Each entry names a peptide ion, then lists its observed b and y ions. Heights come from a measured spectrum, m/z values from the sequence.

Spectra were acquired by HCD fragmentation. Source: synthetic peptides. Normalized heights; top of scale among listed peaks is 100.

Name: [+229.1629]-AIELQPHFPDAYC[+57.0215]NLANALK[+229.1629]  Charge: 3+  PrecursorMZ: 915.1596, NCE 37
301.207[8] b1
376.276[40] y1
414.291[27] b2
489.360[15] y2
509.798[31] b7(2+)
543.334[28] b3
560.397[11] y3
583.332[10] b8(2+)
631.858[1] b9(2+)
656.418[54] b4
674.440[19] y4
689.372[10] b10(2+)
724.890[5] b11(2+)
745.477[20] y5
784.477[100] b5
789.911[2] y12(2+)
806.422[2] b12(2+)
858.561[6] y6
943.459[8] b14(2+)
972.604[6] y7
980.501[3] y15(2+)
1000.001[3] b15(2+)
1018.588[11] b7
1132.635[7] y8
1165.657[5] b8
1295.698[6] y9
1366.735[4] y10
1481.762[2] y11
1578.815[15] y12

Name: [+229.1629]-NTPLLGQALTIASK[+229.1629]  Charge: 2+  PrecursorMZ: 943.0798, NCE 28
344.213[31] b1
376.276[24] y1
445.261[100] b2
463.308[40] y2
534.345[55] y3
647.429[13] y4
655.398[30] b4
720.953[19] y12(2+)
748.477[28] y5
768.482[56] b5
771.477[12] y13(2+)
825.503[13] b6
861.561[20] y6
932.598[26] y7
953.562[20] b7
1024.599[16] b8
1060.656[15] y8
1117.678[52] y9
1137.683[18] b9
1230.762[19] y10
1238.731[13] b10
1351.815[16] b11
1422.852[18] b12
1440.899[67] y12

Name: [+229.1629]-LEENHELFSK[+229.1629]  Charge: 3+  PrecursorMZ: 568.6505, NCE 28
305.692[1] y3(2+)
376.276[9] y1
426.724[35] b5(2+)
463.308[30] y2
472.297[1] b2
491.246[100] b6(2+)
495.285[5] y6(2+)
547.788[50] b7(2+)
552.306[3] y7(2+)
601.339[6] b3
610.376[47] y3
621.322[11] b8(2+)
664.838[3] b9(2+)
715.382[17] b4
723.460[33] y4
852.503[9] y5

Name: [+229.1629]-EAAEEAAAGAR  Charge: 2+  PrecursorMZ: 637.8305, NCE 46
175.119[86] y1
246.156[9] y2
303.178[12] y3
359.213[59] b1
374.215[12] y4
430.250[38] b2
445.252[11] y5
501.287[44] b3
516.289[39] y6
630.330[67] b4
645.331[25] y7
759.372[100] b5
774.374[8] y8
830.409[51] b6
845.411[13] y9
901.446[21] b7
916.448[30] y10
972.484[4] b8
1029.505[4] b9

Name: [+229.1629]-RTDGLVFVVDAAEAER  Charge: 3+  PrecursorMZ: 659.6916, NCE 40
175.119[82] y1
193.639[3] b1(2+)
244.163[2] b2(2+)
301.677[64] b3(2+)
304.162[3] y2
330.187[33] b4(2+)
375.199[34] y3
386.729[45] b5(2+)
436.264[68] b6(2+)
487.319[3] b2
504.241[13] y4
509.798[70] b7(2+)
559.332[29] b8(2+)
575.278[21] y5
602.346[20] b3
608.866[5] b9(2+)
646.315[100] y6
666.380[29] b10(2+)
688.364[3] y13(2+)
701.898[7] b11(2+)
737.417[4] b12(2+)
761.342[74] y7
772.451[52] b5
860.411[76] y8
871.520[45] b6
959.479[36] y9
1018.588[37] b7
1106.548[23] y10
1117.657[7] b8
1205.616[5] y11
1331.752[5] b10
1375.722[7] y13

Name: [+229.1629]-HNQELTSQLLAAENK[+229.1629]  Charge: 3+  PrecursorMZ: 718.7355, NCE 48
241.140[9] b2(2+)
305.169[49] b3(2+)
367.229[34] b1
369.690[100] b4(2+)
376.276[23] y1
426.232[25] b5(2+)
476.756[6] b6(2+)
481.272[27] b2
490.319[24] y2
520.272[2] b7(2+)
609.331[20] b3
619.361[12] y3
690.398[13] y4
738.373[39] b4
761.435[11] y5
851.457[13] b5
874.520[3] y6
952.505[4] b6
1039.537[2] b7
1167.596[2] b8

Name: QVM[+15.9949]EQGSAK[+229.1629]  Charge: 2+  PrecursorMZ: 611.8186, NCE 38
228.134[13] b2
375.170[8] b3
376.276[46] y1
447.313[32] y2
534.345[33] y3
591.366[100] y4
719.425[25] y5
848.468[35] y6
995.503[10] y7